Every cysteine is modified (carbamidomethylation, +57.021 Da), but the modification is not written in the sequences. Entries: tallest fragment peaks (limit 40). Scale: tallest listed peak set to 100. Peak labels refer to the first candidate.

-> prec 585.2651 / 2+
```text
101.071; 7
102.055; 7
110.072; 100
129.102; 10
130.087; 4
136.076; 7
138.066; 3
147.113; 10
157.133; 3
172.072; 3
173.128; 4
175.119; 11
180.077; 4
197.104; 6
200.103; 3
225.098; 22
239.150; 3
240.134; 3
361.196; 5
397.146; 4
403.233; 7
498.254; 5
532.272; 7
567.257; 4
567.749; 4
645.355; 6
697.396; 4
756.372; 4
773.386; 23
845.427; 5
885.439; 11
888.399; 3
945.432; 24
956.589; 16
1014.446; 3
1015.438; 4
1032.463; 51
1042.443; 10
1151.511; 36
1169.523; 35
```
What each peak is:
ion	m/z
y1	175.119
y2	361.196
y3	498.254
y5	773.386
y7	945.432
y8	1032.463
b2	225.098
b4	397.146
y8-H2O	1014.446
y8-NH3	1015.438
a2	197.104
precursor	1169.523
imm(Q)	101.071
imm(H)	110.072
Peptide call: HSGDFQHWR
Probability correct: 99%
Not ruled out: none
Modified residues: none | Elemental formula: C52H68N18O14 | Matched intensity: 63% | Cleavages seen: 6 of 8 | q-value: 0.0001 | Order taken from the database: G3-D4, F5-Q6

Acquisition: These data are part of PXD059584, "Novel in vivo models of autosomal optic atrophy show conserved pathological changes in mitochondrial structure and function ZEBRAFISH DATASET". The sample material stems from Danio rerio. Experimental condition: material: larval heads. For digestion, trypsin was used. The data come from Q Exactive. Where isotope peaks gave a fragment's charge, it was converted to its singly charged m/z.